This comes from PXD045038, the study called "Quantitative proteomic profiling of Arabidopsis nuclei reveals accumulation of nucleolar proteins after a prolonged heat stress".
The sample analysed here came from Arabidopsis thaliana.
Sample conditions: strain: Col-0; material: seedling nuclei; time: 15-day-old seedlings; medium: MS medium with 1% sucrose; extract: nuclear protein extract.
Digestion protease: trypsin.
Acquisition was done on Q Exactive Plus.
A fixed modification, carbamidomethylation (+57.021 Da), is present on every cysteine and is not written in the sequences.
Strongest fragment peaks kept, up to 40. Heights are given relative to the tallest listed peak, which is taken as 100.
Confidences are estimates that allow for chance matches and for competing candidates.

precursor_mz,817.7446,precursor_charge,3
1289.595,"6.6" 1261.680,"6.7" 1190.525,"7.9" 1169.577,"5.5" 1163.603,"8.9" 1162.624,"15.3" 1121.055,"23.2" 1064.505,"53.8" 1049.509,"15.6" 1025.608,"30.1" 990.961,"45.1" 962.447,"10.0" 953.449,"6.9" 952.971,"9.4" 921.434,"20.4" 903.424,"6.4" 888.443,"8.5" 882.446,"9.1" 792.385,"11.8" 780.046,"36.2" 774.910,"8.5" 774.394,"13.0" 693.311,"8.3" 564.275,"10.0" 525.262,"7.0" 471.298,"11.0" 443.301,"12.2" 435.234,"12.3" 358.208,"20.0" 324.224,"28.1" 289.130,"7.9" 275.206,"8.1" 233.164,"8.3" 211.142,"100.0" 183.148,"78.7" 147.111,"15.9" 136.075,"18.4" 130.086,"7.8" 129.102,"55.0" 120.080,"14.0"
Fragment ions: 147.111 (y(1) +K); 275.206 (y(2) +K); 435.234 (y(3) +C); 564.275 (y(4) +E); 693.311 (y(5) +E); 792.385 (y(6) +V); 921.434 (y(7) +E); 1049.509 (y(8) +K); 525.262 (y(8)²⁺); 1162.624 (y(9) +L); 1261.680 (y(10) +V); 774.394 (y(13)²⁺ +SAQ); 882.446 (y(15)²⁺ +TD); 962.447 (y(16)²⁺ +C); 990.961 (y(17)²⁺ +G); 1064.505 (y(18)²⁺ +F); 1121.055 (y(19)²⁺ +L); 1169.577 (y(20)²⁺ +P); 780.046 (y(20)³⁺); 211.142 (b(2) +LP); 324.224 (b(3) +L); 471.298 (b(4) +F); 1190.525 (b(11)); 1289.595 (b(12) +V); 129.102 (y(1)-H2O); 130.086 (y(1)-NH3); 903.424 (y(7)-H2O); 953.449 (y(16)-H2O²⁺); 183.148 (a(2)); 443.301 (a(4)); 289.130 (internal-CK); 358.208 (internal-PLF); 120.080 (imm. F)
Interpretation: LPLFGCTDSAQVLKEVEECKK
Confidence: very high
PTMs: only the fixed ones; Chemical formula: C106H175N27O35S2; Calculated mass: 2450.2185 Da; Precursor mass error: -2.7 ppm; Explained intensity: 88%; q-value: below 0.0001